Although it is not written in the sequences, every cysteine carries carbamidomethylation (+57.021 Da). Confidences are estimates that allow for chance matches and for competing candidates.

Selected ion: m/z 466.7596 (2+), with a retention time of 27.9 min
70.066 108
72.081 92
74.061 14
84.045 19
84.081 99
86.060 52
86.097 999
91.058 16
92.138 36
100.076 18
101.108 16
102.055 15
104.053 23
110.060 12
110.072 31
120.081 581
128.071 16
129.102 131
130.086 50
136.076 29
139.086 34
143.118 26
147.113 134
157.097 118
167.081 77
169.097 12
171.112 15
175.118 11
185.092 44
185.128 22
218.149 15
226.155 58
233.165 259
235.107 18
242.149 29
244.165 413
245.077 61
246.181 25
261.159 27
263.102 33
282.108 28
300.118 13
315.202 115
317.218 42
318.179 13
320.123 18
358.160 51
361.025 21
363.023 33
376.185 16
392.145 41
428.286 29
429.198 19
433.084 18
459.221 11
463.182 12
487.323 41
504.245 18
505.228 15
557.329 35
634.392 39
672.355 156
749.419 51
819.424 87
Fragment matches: 147.113 = y1 | 244.165 = y2 | 315.202 = y3 | 428.286 = y4 | 557.329 = y5 | 672.355 = y6 | 819.424 = y7 | 261.159 = b2 | 376.185 = b3 | 505.228 = b4 | 129.102 = y1-H2O | 130.086 = y1-NH3 | 226.155 = y2-H2O | 233.165 = a2 | 169.097 = int(AP) | 185.128 = int(IA) | 235.107 = int(FD-CO) | 245.077 = int(DE) | 263.102 = int(FD) | 358.160 = int(DEI) | 392.145 = int(FDE) | 429.198 = int(DEIA) | 70.066 = imm. P | 84.045 = imm. E-H2O | 84.081 = imm. K-NH3 | 86.097 = imm. L/I | 101.108 = imm. K | 102.055 = imm. E | 120.081 = imm. F
ID: LFDEIAPK 99%
PTMs: none
Calculated mass: 931.5015 Da
Precursor mass error: +3.4 ppm
Explained intensity: 77%
Bond coverage: 7 of 7
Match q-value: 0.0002
Source protein: Large ribosomal subunit protein bL17 (rplQ, C7GCX2)
Protein positions: 141-148
Organism: Roseburia intestinalis

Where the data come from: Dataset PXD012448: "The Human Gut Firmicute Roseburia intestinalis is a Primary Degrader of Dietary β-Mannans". Sample species: Roseburia intestinalis L1-82. Experimental condition: strain: L1-82; genome: PRJNA30005; medium: YCFA with 0.5% acetylated galactoglucomannan; time: mid-exponential phase. Digestion was done with trypsin. The peptide ions were fragmented by HCD; the mass spectrometer was Q Exactive.